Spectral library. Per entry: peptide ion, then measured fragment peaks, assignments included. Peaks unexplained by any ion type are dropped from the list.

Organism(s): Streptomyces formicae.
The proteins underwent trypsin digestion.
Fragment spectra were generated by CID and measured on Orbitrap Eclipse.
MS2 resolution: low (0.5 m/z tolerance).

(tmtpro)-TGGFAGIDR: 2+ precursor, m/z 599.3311
175.13 110 y1
273.10 64 y2-NH3
290.19 31 y2
406.23 112 b1
590.34 423 precursor-H2O^2
667.35 153 b4
738.43 147 b5
792.39 219 y8
795.47 192 b6
908.56 170 b7
1023.57 999 b8
1024.52 99 b8 M+1
Probability: 99%

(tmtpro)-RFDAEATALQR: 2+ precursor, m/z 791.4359
461.35 66 b1
487.31 23 y4
583.76 126 b8^2
588.41 25 y5
608.38 36 b2
609.37 17 b2 M+1
640.45 123 b9^2
659.42 344 y6
660.36 45 y6 M+1
695.41 22 a3
704.51 269 b10^2
706.43 90 b3-NH3
723.42 921 b3
724.34 97 b3 M+1
770.45 222 y7-H2O
782.93 606 precursor-H2O^2
841.46 34 y8-H2O
859.44 999 y8
860.34 104 y8 M+1
906.42 48 b5-NH3
923.55 312 b5
924.46 17 b5 M+1
956.44 30 y9-H2O
957.45 42 y9-NH3
974.48 93 y9
1077.49 24 b7-H2O
1095.63 25 b7
1103.61 17 y10-H2O
1121.57 234 y10
1122.65 35 y10 M+1
1166.63 87 b8
1251.77 30 a9
1279.72 113 b9
1280.72 22 b9 M+1
1389.82 20 b10-H2O
1407.78 376 b10
1408.72 90 b10 M+1
Probability: 99%